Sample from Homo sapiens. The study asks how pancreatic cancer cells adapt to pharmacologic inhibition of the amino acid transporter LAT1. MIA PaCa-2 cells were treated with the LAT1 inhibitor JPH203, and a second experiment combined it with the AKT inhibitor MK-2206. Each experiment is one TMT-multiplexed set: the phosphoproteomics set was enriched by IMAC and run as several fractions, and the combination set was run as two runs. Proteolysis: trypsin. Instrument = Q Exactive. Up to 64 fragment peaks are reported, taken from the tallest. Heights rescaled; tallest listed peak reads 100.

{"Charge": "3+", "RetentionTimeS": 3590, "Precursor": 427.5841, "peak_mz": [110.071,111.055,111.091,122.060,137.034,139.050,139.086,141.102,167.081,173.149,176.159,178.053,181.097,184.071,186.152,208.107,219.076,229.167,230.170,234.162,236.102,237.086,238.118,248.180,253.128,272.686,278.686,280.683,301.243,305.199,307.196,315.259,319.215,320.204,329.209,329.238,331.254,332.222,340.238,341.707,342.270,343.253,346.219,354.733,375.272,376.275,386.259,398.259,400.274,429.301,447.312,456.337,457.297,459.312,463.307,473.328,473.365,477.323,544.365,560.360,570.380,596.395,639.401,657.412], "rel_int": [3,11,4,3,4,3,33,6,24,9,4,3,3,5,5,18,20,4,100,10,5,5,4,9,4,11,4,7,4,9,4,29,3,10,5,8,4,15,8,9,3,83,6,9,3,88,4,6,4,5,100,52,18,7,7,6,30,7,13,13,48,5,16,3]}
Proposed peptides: {"(+229.16)-LLNS(+79.97)PAK(+229.16)": "very strong"}
Theoretical neutral mass: 1279.7307 Da; Mass error: -0.2 ppm; Explained intensity: 57%; Cleavages seen: 6 of 6; Neutral mass: 1279.730 Da; Order not shown by the fragments: none
Identified fragments: 230.170 cleaved tag | 272.686 y3 2+ | 307.196 y4-H3PO4 2+ | 315.259 a1 | 343.253 b1 | 376.275 y1 | 429.301 y2-H2O | 447.312 y2 | 456.337 b2 | 544.365 y3 | 570.380 b3 | 639.401 b4-H3PO4